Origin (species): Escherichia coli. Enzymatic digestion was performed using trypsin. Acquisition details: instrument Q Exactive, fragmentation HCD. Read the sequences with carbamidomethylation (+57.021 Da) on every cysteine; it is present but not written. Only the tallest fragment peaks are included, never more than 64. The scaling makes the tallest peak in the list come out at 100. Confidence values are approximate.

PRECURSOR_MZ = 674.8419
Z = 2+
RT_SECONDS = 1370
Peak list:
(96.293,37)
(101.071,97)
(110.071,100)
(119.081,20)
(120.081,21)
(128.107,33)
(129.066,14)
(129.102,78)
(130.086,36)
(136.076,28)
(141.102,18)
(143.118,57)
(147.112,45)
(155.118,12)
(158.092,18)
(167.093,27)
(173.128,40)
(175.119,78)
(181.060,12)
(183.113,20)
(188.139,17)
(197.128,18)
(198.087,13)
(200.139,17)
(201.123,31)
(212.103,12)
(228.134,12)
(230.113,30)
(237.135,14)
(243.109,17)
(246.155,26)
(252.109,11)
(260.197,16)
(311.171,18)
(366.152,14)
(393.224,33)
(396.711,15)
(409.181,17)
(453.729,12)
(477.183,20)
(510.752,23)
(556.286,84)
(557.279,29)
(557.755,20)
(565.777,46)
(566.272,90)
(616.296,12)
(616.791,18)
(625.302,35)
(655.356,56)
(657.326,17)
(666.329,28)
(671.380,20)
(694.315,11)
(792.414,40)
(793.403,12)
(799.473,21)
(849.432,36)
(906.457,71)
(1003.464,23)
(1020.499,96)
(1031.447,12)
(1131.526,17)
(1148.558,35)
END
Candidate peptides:
1) VTQNGGHVYFAR, very strong, 99%
PTMs: none | Chemical formula: C60H89N19O17 | Monoisotopic mass: 1347.6684 Da | Error: +0.6 ppm | Share of listed intensity explained: 65% | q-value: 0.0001 | Protein's organism: Escherichia coli | Order taken from the database: none
Peak assignments: imm. H (110.071), imm. Q (101.071), y9 (1020.499), y10-17^2 (566.272), y4 (556.286), y1 (175.119), y8 (906.457), y5 (655.356), y6 (792.414), a2 (173.128), y7 (849.432), y10 (1148.558), y11^2 (625.302), y3 (393.224), b2 (201.123), TQ internal (230.113), imm. Y (136.076), precursor-17^2 (666.329), y2 (246.155), y9^2 (510.752), y9-17 (1003.464), imm. F (120.081), b2-18 (183.113), y11-17^2 (616.791), b3-18 (311.171), y1-17 (158.092), QN internal (243.109), y10-17 (1131.526), y6^2 (396.711), HV internal (237.135), NGGH internal (366.152), y11-18^2 (616.296), TQ-18 internal (212.103), y8^2 (453.729), GGH internal (252.109)